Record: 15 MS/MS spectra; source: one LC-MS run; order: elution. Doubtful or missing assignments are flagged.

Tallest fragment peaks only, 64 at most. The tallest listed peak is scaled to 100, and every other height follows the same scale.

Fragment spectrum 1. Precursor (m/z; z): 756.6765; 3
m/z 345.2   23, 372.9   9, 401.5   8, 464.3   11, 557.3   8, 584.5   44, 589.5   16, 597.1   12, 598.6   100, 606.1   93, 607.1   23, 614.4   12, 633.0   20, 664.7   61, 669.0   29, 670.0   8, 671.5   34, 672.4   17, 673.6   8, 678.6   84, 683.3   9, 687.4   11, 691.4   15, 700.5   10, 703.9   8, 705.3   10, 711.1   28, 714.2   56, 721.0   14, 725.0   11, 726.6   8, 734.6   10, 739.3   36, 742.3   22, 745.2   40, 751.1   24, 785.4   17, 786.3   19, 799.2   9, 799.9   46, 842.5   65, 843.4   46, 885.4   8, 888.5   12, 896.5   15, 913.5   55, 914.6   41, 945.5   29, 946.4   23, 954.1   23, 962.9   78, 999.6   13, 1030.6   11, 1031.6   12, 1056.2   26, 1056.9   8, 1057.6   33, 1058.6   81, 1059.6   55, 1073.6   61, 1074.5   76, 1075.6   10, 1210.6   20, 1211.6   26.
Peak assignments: 557.3 is y7 | 614.4 is y8 | 671.5 is y9 | 785.4 is y10 | 842.5 is y11 | 913.5 is y12 | 1073.6 is y13 | 1210.6 is y14 | 606.1 is y14^2+ | 734.6 is y17^2+ | 962.9 is y25^2+ | 345.2 is b1 | 687.4 is b7 | 888.5 is b10 | 945.5 is b11 | 1058.6 is b12 | 598.6 is b13^2+ | 678.6 is b14^2+ | 714.2 is b15^2+ | 742.3 is b16^2+ | 885.4 is b20^2+ | 589.5 is b13-18^2+ | 1030.6 is a12 | 896.5 is y12-17 or y23-18^2+ | 751.1 is prec-18^3+ | 672.4 is y9 13C | 914.6 is y12 13C | 1059.6 is b12 13C
Candidate sequences: {"(+229.16)-N(+0.98)GGGGGGGGSGLHC(+57.02)AGNGGGGGGGPR": "85%"}
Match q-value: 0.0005 | Species: Homo sapiens | Observed mass: 2267.008 Da

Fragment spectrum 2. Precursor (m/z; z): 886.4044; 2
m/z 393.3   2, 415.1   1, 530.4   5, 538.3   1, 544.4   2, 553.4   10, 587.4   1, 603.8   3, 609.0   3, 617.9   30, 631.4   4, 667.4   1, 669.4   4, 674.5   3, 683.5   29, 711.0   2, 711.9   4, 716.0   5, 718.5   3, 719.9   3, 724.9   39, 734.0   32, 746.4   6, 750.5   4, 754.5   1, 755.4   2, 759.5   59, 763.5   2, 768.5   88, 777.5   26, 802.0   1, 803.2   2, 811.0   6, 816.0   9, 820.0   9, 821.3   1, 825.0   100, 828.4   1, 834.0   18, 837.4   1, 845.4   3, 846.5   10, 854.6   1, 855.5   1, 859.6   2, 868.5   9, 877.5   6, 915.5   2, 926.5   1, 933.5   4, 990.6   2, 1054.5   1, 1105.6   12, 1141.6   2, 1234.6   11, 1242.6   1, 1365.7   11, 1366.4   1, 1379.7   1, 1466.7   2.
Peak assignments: 538.3 is y5 | 667.4 is y6 | 530.4 is b2 | 631.4 is b3 | 718.5 is b4 | 846.5 is b5 | 933.5 is b6 | 990.6 is b7 | 1105.6 is b8 | 553.4 is b8^2+ | 1234.6 is b9 | 617.9 is b9^2+ | 1365.7 is b10 | 683.5 is b10^2+ | 1466.7 is b11 | 734.0 is b11^2+ | 777.5 is b12^2+ | 834.0 is b13^2+ | 915.5 is b6-18 | 724.9 is b11-18^2+ | 768.5 is b12-18^2+ | 825.0 is b13-18^2+ | 877.5 is prec-18^2+
Candidate sequences: {"(+229.16)-YHTSQSGDEMTSLS": "99%"}
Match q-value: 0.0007 | Species: Homo sapiens | Observed mass: 1770.794 Da | Peptide ends: one end was not made by the enzyme

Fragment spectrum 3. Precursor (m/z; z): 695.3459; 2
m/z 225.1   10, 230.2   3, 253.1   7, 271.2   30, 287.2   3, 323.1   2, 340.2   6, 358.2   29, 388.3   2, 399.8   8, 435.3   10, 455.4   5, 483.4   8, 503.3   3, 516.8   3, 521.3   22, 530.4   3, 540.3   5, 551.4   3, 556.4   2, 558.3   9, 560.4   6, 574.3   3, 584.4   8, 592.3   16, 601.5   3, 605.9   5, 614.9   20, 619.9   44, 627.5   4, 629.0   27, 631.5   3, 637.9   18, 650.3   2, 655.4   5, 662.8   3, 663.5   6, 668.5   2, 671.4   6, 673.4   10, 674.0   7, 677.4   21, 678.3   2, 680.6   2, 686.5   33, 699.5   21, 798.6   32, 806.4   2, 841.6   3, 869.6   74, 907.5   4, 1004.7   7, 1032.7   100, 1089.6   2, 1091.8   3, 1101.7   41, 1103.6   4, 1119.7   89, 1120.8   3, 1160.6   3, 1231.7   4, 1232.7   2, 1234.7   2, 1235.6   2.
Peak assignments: 271.2 is y2 | 358.2 is y3 | 521.3 is y4 | 592.3 is y5 | 806.4 is y7 | 907.5 is y8 | 1103.6 is y10 | 287.2 is b1 | 483.4 is b3 | 584.4 is b4 | 699.5 is b5 | 798.6 is b6 | 869.6 is b7 | 1032.7 is b8 | 1119.7 is b9 | 629.0 is b10^2+ | 253.1 is y2-18 | 340.2 is y3-18 | 503.3 is y4-18 | 574.3 is y5-18 | 673.4 is y6-18 | 1101.7 is b9-18 | 619.9 is b10-18^2+ | 455.4 is a3 | 841.6 is a7 | 1004.7 is a8 | 1091.8 is a9 | 686.5 is prec-18^2+ | 1120.8 is b9 13C
Candidate sequences: {"(+229.16)-GPVTDVAYSHD": "99%"}
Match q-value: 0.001 | Species: Homo sapiens | Observed mass: 1388.677 Da | Peptide ends: one end was not made by the enzyme

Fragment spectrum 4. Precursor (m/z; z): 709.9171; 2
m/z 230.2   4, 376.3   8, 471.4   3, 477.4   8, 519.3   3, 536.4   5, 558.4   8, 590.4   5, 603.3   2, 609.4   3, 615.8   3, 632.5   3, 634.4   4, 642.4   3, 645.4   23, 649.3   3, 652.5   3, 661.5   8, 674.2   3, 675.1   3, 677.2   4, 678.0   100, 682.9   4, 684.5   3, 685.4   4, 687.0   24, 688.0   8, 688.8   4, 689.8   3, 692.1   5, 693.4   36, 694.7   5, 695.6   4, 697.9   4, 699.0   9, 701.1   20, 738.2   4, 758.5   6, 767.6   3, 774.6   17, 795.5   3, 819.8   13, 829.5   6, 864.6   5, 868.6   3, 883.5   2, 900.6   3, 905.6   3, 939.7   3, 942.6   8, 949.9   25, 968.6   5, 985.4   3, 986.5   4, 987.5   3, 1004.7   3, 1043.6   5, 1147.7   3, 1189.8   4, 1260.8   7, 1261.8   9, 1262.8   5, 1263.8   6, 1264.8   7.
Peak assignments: 376.3 is y1 | 477.4 is y2 | 590.4 is y3 | 661.5 is y4 | 774.6 is y5 | 1004.7 is y7 | 645.4 is b4 | 758.5 is b5 | 829.5 is b6 | 942.6 is b7 | 1043.6 is b8 | 701.1 is prec-18^2+
Candidate sequences: {"(+229.16)-GQS(+27.99)DIAITK(+229.16)": "85%"}
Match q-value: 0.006 | Species: Homo sapiens | Observed mass: 1417.820 Da

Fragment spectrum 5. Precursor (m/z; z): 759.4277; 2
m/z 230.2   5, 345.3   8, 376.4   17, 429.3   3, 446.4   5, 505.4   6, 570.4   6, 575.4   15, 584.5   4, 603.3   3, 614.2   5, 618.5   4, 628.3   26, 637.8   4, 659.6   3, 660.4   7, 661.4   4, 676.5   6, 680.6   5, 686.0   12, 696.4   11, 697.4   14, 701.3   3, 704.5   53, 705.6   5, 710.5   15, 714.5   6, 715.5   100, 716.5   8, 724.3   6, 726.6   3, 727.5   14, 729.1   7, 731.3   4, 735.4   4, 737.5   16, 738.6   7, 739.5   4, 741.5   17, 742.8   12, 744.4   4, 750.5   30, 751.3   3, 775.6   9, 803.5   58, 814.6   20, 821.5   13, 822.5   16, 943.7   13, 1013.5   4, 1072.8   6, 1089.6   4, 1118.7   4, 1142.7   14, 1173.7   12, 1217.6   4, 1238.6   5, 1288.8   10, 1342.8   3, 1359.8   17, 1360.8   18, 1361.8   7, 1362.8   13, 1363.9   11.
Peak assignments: 376.4 is y1 | 505.4 is y2 | 618.5 is y3 | 715.5 is y4 | 814.6 is y5 | 943.7 is y6 | 1072.8 is y7 | 1173.7 is y8 | 345.3 is b1 | 446.4 is b2 | 575.4 is b3 | 704.5 is b4 | 803.5 is b5 | 1013.5 is b7 | 1142.7 is b8 | 429.3 is b2-17 | 676.5 is a4 | 750.5 is prec-18^2+ | 705.6 is b4 13C | 716.5 is y4 13C
Candidate sequences: {"(+229.16)-DTQ(+0.98)EVPLEK(+229.16)": "99%"}
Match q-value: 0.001 | Observed mass: 1516.841 Da

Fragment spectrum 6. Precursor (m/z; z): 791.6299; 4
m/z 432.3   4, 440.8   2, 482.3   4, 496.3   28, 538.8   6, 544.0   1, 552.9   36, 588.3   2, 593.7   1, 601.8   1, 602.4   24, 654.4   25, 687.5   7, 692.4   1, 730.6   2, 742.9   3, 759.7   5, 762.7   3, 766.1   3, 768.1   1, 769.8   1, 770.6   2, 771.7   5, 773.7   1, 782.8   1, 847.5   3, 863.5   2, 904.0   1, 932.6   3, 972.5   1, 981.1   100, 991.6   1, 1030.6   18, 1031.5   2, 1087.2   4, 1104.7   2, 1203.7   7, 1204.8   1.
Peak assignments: 766.1 is y15^2+ | 847.5 is y16^2+ | 932.6 is y18^2+ | 981.1 is y19^2+ | 654.4 is y19^3+ | 1030.6 is y20^2+ | 687.5 is y20^3+ | 1087.2 is y21^2+ | 432.3 is b6^2+ | 496.3 is b7^2+ | 1104.7 is b8 | 552.9 is b8^2+ | 1203.7 is b9 | 602.4 is b4-18 or b9^2+ | 1204.8 is b9 13C
Candidate sequences: {"(+229.16)-HVN(-17.03)GQDQIVPGLYAC(+57.02)GEAAC(+57.02)ASVHGANR": "30%", "(+229.16)-HVNGQ(-17.03)DQIVPGLYAC(+57.02)GEAAC(+57.02)ASVHGANR": "5%"}
These differ only in where the modification sits.
Observed mass: 3162.490 Da

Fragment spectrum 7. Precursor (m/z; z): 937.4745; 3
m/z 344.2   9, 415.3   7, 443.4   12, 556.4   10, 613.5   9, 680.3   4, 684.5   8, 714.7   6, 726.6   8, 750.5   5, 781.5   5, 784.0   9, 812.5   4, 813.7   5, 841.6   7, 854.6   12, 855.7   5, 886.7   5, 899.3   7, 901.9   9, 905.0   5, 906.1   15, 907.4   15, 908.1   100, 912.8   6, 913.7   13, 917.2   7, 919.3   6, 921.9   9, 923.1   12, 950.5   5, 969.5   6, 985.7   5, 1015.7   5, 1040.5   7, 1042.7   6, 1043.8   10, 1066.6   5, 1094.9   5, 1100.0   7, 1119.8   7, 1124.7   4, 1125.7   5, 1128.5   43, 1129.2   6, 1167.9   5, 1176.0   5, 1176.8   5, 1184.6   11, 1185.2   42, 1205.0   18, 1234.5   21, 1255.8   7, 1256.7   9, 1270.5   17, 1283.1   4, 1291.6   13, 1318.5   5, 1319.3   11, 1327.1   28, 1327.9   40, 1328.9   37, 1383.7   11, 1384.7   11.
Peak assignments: 680.3 is y6 | 781.5 is y7 | 969.5 is y9 | 1040.5 is y10 | 1255.8 is y12 | 1383.7 is y14 | 913.7 is y18^2+ | 1128.5 is y22^2+ | 1184.6 is y23^2+ | 1234.5 is y24^2+ | 344.2 is b1 | 443.4 is b2 | 556.4 is b3 | 613.5 is b4 | 726.6 is b5 | 854.6 is b6 | 985.7 is b7 | 1042.7 is b8 | 921.9 is b16^2+ | 1015.7 is b18^2+ | 1094.9 is b20^2+ | 1205.0 is b22^2+ | 1270.5 is b23^2+ | 1125.7 is b9-18 | 415.3 is a2 | 855.7 is b6 13C | 1384.7 is y14 13C
Candidate sequences: {"(+229.16)-NVIGLQMGTNR(+14.02)GASQAGMTGYGMPR": "85%"}
Species: Homo sapiens | Observed mass: 2809.402 Da

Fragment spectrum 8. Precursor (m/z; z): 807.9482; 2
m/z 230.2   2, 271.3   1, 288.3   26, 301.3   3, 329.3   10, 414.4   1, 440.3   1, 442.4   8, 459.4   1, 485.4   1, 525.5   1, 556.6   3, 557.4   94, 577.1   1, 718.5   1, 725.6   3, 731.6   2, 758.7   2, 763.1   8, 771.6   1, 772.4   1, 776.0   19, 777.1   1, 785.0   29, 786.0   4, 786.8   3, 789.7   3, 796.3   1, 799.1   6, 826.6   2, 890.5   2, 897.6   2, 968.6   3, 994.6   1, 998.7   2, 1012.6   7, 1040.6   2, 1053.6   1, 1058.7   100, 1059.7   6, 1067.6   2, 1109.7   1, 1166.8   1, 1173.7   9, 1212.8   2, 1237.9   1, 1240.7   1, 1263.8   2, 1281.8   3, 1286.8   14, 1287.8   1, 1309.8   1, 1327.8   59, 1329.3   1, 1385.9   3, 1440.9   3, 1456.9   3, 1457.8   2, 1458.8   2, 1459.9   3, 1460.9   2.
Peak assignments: 288.3 is y2 | 789.7 is y7 | 890.5 is y8 | 1058.7 is y10 | 1173.7 is y11 | 1286.8 is y12 | 329.3 is b1 | 442.4 is b2 | 557.4 is b3 | 725.6 is b5 | 826.6 is b6 | 897.6 is b7 | 998.7 is b8 | 1212.8 is b10 | 1327.8 is b11 | 1440.9 is b12 | 301.3 is a1 | 799.1 is prec-18^2+ | 1059.7 is y10 13C | 1287.8 is y12 13C
Candidate sequences: {"(+229.16)-VIDPATATS(+27.99)VDLR": "80%", "(+229.16)-VIDPATAT(+27.99)SVDLR": "5%"}
These differ only in where the modification sits.
Species: Homo sapiens | Observed mass: 1613.882 Da

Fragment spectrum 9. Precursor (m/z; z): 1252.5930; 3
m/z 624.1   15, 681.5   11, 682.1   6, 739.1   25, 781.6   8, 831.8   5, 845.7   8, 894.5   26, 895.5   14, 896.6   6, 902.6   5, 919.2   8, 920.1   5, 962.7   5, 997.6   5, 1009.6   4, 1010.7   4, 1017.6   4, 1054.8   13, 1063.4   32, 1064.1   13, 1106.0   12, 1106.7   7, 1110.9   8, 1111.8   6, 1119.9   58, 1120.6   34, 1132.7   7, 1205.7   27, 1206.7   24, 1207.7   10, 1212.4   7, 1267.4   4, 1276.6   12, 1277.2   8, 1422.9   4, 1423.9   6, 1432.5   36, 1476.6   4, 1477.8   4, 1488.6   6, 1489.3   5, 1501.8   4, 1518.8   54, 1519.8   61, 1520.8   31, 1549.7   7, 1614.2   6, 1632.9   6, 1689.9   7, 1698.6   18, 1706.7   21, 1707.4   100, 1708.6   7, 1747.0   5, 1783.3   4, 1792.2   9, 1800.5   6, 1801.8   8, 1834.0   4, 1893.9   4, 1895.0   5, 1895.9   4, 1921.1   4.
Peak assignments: 781.6 is y7 | 894.5 is y8 | 1009.6 is y9 | 1205.7 is y11 | 1518.8 is y14 | 1706.7 is y29^2+ | 624.1 is b7^2+ | 681.5 is b8^2+ | 1476.6 is b9 | 739.1 is b9^2+ | 1689.9 is b11 | 845.7 is b11^2+ | 919.2 is b12^2+ | 962.7 is b13^2+ | 1063.4 is b15^2+ | 1119.9 is b16^2+ | 1276.6 is b19^2+ | 1488.6 is b23^2+ | 1501.8 is y14-17 | 1422.9 is b22-18^2+ | 895.5 is y8 13C | 1206.7 is y11 13C | 1519.8 is y14 13C
Candidate sequences: {"(+229.16)-NGEEN(+0.98)K(+229.16)DDDNVFSSNLPSEPVDISTAMSER": "40%", "(+229.16)-N(+0.98)GEENK(+229.16)DDDNVFSSNLPSEPVDISTAMSER": "35%"}
These differ only in where the modification sits.
Observed mass: 3754.757 Da

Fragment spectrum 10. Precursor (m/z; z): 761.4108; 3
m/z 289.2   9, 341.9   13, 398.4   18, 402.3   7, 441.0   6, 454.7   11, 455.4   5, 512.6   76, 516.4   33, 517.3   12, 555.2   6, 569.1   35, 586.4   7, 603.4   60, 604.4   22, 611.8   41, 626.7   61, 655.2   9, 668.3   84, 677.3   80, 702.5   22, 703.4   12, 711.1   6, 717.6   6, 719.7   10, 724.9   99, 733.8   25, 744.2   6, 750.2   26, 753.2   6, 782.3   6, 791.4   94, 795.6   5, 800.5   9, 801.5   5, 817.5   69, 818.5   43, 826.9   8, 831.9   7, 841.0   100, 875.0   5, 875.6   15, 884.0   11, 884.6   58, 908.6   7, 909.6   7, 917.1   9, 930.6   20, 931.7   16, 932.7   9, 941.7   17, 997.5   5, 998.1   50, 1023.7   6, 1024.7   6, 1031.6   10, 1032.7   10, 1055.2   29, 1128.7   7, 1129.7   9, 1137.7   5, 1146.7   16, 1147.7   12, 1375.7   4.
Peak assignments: 289.2 is y2 | 402.3 is y3 | 516.4 is y4 | 603.4 is y5 | 702.5 is y6 | 817.5 is y7 | 930.6 is y8 | 1031.6 is y9 | 1146.7 is y10 | 341.9 is b4^2+ | 795.6 is b5 | 398.4 is b5^2+ | 908.6 is b6 | 454.7 is b6^2+ | 1023.7 is b7 | 512.6 is b7^2+ | 569.1 is b8^2+ | 626.7 is b9^2+ | 677.3 is b10^2+ | 733.8 is b11^2+ | 791.4 is b12^2+ | 884.0 is b14^2+ | 997.5 is b16^2+ | 586.4 is y5-17 | 800.5 is y7-17 | 1128.7 is y10-18 | 1129.7 is y10-17 | 517.3 is y4 13C | 604.4 is y5 13C | 703.4 is y6 13C | 801.5 is y7-17 13C | 818.5 is y7 13C | 1147.7 is y10 13C
Candidate sequences: {"(+229.16)-SHIDLIDLDTIDVSNLNR": "99%"}
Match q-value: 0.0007 | Species: Homo sapiens | Observed mass: 2281.211 Da | Peptide ends: one end was not made by the enzyme

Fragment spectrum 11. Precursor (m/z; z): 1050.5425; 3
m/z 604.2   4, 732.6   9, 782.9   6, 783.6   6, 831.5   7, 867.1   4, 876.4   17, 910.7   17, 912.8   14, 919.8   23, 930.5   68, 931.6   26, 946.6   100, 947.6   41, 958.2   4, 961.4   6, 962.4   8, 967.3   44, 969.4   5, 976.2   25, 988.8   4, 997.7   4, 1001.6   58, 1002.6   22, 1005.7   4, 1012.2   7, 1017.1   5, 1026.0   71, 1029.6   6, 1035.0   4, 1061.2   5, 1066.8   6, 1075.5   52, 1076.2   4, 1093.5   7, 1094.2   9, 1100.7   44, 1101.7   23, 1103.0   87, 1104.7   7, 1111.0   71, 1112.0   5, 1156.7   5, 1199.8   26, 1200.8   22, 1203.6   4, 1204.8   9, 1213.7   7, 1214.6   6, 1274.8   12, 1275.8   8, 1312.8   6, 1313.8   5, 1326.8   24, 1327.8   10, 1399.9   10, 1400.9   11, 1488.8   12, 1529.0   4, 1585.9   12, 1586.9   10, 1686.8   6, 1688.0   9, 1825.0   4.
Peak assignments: 930.5 is y8 | 1001.6 is y9 | 1100.7 is y10 | 1199.8 is y11 | 1312.8 is y12 | 1399.9 is y13 | 1529.0 is y14 | 1585.9 is y15 | 912.8 is y17^2+ | 997.7 is y19^2+ | 1103.0 is y21^2+ | 831.5 is b5 | 946.6 is b6 | 1156.7 is b8 | 1213.7 is b9 | 1326.8 is b10 | 732.6 is b11^2+ | 782.9 is b12^2+ | 876.4 is b14^2+ | 919.8 is b15^2+ | 976.2 is b16^2+ | 1026.0 is b17^2+ | 1075.5 is b18^2+ | 1111.0 is b19^2+ | 988.8 is y19-18^2+ | 867.1 is b14-18^2+ | 910.7 is b15-18^2+ | 967.3 is b16-18^2+ | 931.6 is y8 13C | 947.6 is b6 13C | 1002.6 is y9 13C | 1101.7 is y10 13C | 1200.8 is y11 13C | 1214.6 is b9 13C | 1313.8 is y12 13C | 1327.8 is b10 13C | 1400.9 is y13 13C | 1586.9 is y15 13C
Candidate sequences: {"(+229.16)-NMENLDPLGIHTGESIVVAPSQTLNDR": "99%"}
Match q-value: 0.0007 | Species: Homo sapiens | Observed mass: 3148.606 Da | Peptide ends: one end was not made by the enzyme

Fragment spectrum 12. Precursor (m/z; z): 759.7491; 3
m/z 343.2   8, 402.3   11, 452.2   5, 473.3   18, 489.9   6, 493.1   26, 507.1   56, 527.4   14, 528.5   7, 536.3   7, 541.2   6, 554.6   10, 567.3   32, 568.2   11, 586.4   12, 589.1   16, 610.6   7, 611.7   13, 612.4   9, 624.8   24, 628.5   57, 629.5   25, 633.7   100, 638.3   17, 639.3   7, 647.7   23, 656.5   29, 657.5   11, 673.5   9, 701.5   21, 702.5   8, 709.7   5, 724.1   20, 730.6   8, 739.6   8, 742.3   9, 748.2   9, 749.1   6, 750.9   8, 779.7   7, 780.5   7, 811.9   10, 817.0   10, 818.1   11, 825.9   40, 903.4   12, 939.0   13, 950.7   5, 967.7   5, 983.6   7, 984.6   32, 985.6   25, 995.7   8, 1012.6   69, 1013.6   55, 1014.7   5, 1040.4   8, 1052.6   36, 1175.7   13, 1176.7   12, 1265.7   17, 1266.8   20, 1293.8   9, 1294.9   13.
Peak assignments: 402.3 is y3 | 473.3 is y4 | 586.4 is y5 | 701.5 is y6 | 984.6 is y9 | 493.1 is y9^2+ | 343.2 is b1 | 527.4 is b3 | 656.5 is b4 | 489.9 is b7^2+ | 1293.8 is b10 | 647.7 is b10^2+ | 739.6 is b12^2+ | 995.7 is b17^2+ | 730.6 is b12-18^2+ | 628.5 is a4 | 950.7 is a7 | 657.5 is b4 13C | 702.5 is y6 13C | 985.6 is y9 13C
Candidate sequences: {"(+229.16)-ILAT(+27.99)PPQEDAPSVDIANIR": "55%", "(+229.16)-ILATPPQEDAPS(+27.99)VDIANIR": "30%"}
These differ only in where the modification sits.
Species: Homo sapiens | Observed mass: 2276.225 Da

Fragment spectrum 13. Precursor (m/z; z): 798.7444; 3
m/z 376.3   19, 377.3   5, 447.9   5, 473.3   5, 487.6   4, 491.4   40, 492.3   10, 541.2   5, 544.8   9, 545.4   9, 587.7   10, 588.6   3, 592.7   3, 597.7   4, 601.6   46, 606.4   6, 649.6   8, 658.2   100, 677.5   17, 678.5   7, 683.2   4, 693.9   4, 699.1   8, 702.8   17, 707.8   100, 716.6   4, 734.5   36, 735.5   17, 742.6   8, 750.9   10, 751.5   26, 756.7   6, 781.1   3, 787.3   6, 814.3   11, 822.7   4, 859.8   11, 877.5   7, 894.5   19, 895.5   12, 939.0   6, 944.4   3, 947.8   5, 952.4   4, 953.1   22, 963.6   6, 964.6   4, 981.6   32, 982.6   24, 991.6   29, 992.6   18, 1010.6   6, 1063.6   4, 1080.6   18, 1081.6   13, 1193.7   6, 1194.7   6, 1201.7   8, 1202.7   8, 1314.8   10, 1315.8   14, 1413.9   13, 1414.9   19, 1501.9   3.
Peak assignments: 376.3 is y1 | 491.4 is y2 | 677.5 is y3 | 734.5 is y4 | 894.5 is y5 | 447.9 is y5^2+ | 981.6 is y6 | 1080.6 is y7 | 1193.7 is y8 | 597.7 is y8^2+ | 702.8 is y10^2+ | 377.3 is b1 | 991.6 is b7 | 544.8 is b8^2+ | 1201.7 is b9 | 601.6 is b9^2+ | 1314.8 is b10 | 658.2 is b10^2+ | 1413.9 is b11 | 707.8 is b11^2+ | 859.8 is b14^2+ | 473.3 is y2-18 | 1063.6 is y7-17 | 678.5 is y3 13C | 735.5 is y4 13C | 895.5 is y5 13C | 982.6 is y6 13C | 992.6 is b7 13C | 1081.6 is y7 13C
Candidate sequences: {"(+229.16)-FS(+27.99)PNSSNPIIVSC(+57.02)GWDK(+229.16)": "40%", "(+229.16)-FSPNS(+27.99)SNPIIVSC(+57.02)GWDK(+229.16)": "25%", "(+229.16)-FSPNSS(+27.99)NPIIVSC(+57.02)GWDK(+229.16)": "25%"}
These differ only in where the modification sits.
Species: Homo sapiens | Observed mass: 2393.211 Da

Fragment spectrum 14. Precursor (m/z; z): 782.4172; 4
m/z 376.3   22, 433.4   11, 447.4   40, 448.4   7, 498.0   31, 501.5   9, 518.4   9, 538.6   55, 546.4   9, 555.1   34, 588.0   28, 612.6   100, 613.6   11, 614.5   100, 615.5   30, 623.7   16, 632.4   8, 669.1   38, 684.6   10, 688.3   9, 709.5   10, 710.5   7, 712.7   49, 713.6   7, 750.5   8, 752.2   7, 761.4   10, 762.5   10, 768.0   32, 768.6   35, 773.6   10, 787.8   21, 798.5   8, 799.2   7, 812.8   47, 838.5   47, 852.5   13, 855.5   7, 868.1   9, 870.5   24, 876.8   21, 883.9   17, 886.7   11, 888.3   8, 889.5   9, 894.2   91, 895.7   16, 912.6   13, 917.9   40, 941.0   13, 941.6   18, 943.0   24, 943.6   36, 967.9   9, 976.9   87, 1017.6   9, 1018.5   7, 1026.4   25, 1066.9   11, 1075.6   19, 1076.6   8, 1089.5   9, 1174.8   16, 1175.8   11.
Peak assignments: 376.3 is y1 | 447.4 is y2 | 518.4 is y3 | 498.0 is y7^2+ | 555.1 is y8^2+ | 612.6 is y9^2+ | 669.1 is y10^2+ | 712.7 is y11^2+ | 812.8 is y13^2+ | 941.6 is y15^2+ | 976.9 is y16^2+ | 838.5 is y21^3+ | 614.5 is b4 | 798.5 is b6 | 912.6 is b7 | 1075.6 is b8 | 1174.8 is b9 | 787.8 is b13^2+ | 852.5 is b14^2+ | 943.6 is b16-18^2+ | 448.4 is y2 13C | 615.5 is b4 13C | 1076.6 is b8 13C | 1175.8 is b9 13C
Candidate sequences: {"(+229.16)-TGLIPSNYVAEQ(+0.98)AESIDNPLHEAAK(+229.16)": "55%", "(+229.16)-TGLIPSNYVAEQAESIDN(+0.98)PLHEAAK(+229.16)": "25%"}
These differ only in where the modification sits.
Observed mass: 3125.640 Da

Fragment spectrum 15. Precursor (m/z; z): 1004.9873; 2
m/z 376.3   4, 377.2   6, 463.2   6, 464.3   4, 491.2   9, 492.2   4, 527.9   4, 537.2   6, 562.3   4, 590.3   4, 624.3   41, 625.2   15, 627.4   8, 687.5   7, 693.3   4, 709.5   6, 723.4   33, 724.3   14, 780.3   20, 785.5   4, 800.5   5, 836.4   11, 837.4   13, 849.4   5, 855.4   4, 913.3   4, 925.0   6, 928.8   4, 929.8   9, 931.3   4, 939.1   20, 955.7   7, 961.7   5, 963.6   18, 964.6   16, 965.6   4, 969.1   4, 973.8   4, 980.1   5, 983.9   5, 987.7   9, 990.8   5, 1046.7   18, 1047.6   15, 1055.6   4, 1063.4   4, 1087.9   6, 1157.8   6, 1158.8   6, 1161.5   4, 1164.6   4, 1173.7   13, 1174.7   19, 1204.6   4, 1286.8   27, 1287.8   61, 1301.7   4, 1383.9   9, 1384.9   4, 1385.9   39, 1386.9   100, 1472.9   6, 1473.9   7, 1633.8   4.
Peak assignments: 377.2 is y3 | 537.2 is y4 | 624.3 is y5 | 723.4 is y6 | 836.4 is y7 | 1046.7 is y9 | 849.4 is b6 | 963.6 is b7 | 1173.7 is b9 | 1286.8 is b10 | 1385.9 is b11 | 1472.9 is b12 | 625.2 is y5 13C | 724.3 is y6 13C
Candidate sequences: {"(+229.16)-FSPNSSNPIIVSC(+57.02)GWD": "99%"}
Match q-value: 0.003 | Species: Homo sapiens | Observed mass: 2007.960 Da | Peptide ends: one end was not made by the enzyme

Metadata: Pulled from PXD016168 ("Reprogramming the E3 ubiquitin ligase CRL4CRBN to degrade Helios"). Sampled organism(s): Homo sapiens. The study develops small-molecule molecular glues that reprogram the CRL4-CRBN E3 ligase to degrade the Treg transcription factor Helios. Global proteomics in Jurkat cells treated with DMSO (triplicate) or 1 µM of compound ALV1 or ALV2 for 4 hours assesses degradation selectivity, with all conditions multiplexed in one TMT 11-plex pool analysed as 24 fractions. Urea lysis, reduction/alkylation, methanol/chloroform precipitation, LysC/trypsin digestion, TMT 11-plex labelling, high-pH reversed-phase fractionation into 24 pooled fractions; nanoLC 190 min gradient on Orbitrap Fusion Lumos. Recorded for this sample: run type: fraction series; strain: Jurkat; material: cells; health: T-cell acute lymphoblastic leukemia cell line; time: 4 hours; tmt channels: vehicle (DMSO) x3, ALV1 1 µM, ALV2 1 µM; fraction: 18. The peptides come from proteins digested with trypsin. Which instrument and fragmentation? Orbitrap Fusion Lumos and CID. The fragment scans are low resolution (about ±0.5 m/z).